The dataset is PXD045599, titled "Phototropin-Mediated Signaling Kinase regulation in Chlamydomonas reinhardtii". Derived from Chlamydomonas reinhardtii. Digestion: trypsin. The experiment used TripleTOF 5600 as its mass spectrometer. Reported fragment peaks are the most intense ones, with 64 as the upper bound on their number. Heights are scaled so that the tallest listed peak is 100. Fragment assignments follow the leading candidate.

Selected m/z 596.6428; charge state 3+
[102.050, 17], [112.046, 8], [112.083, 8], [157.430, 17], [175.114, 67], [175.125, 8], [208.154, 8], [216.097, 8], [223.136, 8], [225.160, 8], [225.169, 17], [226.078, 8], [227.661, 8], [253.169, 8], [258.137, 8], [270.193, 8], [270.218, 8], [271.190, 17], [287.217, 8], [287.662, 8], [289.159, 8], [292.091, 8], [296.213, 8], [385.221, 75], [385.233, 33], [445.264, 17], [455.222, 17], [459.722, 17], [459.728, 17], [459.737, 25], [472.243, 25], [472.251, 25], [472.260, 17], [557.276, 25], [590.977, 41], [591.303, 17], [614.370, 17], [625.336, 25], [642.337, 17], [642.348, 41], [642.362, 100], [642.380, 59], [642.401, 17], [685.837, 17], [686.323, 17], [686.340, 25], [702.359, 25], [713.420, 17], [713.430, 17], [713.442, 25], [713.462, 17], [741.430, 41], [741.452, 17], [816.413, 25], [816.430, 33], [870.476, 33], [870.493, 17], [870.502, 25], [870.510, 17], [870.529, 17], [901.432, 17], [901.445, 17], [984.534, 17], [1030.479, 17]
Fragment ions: 445.264 y3+, 223.136 y3++, 287.662 y4++, 459.722 y7++, 702.359 y12++, 816.413 y14++, 270.193 b2+, 385.221 b3+, 472.251 b4+, 642.362 b6+, 741.430 b7+, 870.476 b8+, 984.534 b9+, 557.276 y4-NH3+, 686.323 y5-NH3+, 901.432 y7-NH3+, 1030.479 y8-NH3+, 253.169 b2-NH3+, 455.222 b4-NH3+, 625.336 b6-NH3+, 713.430 a7+, 590.977 parent-NH3+++
Match: RLDSIGVENTEENRR, probability 99%
Mods: none
Mass error: +8.0 ppm
Share of listed intensity explained: 43%
Backbone bonds with an ion: 10 of 14
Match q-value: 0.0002
Measured neutral mass: 1786.907 Da
Stretches of unproven order: I5-G6, T10-E11, N13-R15